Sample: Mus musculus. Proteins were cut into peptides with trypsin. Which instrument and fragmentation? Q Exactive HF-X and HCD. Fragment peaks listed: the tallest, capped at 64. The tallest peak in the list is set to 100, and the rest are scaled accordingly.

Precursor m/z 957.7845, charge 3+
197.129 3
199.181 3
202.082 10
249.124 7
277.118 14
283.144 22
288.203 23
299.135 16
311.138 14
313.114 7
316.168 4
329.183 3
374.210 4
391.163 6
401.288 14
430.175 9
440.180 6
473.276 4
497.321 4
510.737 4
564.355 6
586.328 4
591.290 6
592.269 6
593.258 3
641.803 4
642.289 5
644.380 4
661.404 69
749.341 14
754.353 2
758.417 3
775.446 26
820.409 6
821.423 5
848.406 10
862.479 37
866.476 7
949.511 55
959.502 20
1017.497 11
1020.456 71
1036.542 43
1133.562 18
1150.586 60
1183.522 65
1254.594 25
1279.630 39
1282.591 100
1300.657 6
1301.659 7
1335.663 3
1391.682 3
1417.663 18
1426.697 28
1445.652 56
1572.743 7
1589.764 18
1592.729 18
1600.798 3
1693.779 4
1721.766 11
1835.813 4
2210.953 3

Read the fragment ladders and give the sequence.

The precursor sits at m/z 957.7845 with charge 3+, so the neutral mass is 2870.332 Da.

y ladder, read from the C-terminal end, beginning with water plus a proton (19.018):
y2 288.203: +269.185 = a gap that could be L/I + R
y3 401.288: +113.085 = L/I
y4 564.355: +163.067 = Y
y5 661.404: +97.049 = P
y6 775.446: +114.042 = N
y7 862.479: +87.033 = S
y8 949.511: +87.032 = S
y9 1036.542: +87.031 = S
y10 1150.586: +114.044 = N
y11 1279.630: +129.044 = E
y12 1426.697: +147.067 = F
y13 1589.764: +163.067 = Y
MH+ - last y ion: 1281.57 = an unassigned stretch

b ladder (N-terminus first), start = proton (1.007):
b? 299.135: +298.128 = an unassigned stretch
b? 430.175: +131.040 = M
b? 749.341: +319.166 = a gap that could be R + Y
b? 848.406: +99.065 = V
b? 1020.456: +172.050 = a gap that could be D + G
b? 1183.522: +163.066 = Y
b? 1282.591: +99.069 = V
b? 1445.652: +163.061 = Y
b? 1592.729: +147.077 = F
b? 1721.766: +129.037 = E
b? 1835.813: +114.047 = N
b? 2210.953: +375.140 = an unassigned stretch

Partial sequence: [gap 298.128]M[gap 319.166]V[gap 172.050]YVYFENSSSNPYL[gap 269.185]. Read L as L or I.

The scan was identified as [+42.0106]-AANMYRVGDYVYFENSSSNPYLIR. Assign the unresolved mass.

[+42.0106]-AAN weighs 298.128, for the gap of 298.128.
YR weighs 319.164, for the gap of 319.166.
GD weighs 172.048, for the gap of 172.050.
IR weighs 269.185, for the gap of 269.185.
Calculated mass 2870.333 Da; observed 2870.332 Da.

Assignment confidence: 0.99
Annotated peaks: internal NS = 202.082, internal FE-CO = 249.124, internal FE = 277.118, internal YF-CO = 283.144, y2+ = 288.203, b3+ = 299.135, internal YF = 311.138, internal PYL = 374.210, internal FEN = 391.163, y3+ = 401.288, b4+ = 430.175, internal YFE = 440.180, b9++ = 510.737, y4+ = 564.355, b10++ = 592.269, b11++ = 641.803, y5-NH3+ = 644.380, y5+ = 661.404, b6+ = 749.341, y6-NH3+ = 758.417, y6+ = 775.446, a7+ = 820.409, b7+ = 848.406, y7+ = 862.479, y8+ = 949.511, b9+ = 1020.456, y9+ = 1036.542, y10-NH3+ = 1133.562, y10+ = 1150.586, b10+ = 1183.522, a11+ = 1254.594, y11+ = 1279.630, b11+ = 1282.591, a12+ = 1417.663, y12+ = 1426.697, b12+ = 1445.652, y13-NH3+ = 1572.743, y13+ = 1589.764, b13+ = 1592.729, a14+ = 1693.779, b14+ = 1721.766, b15+ = 1835.813, b19+ = 2210.953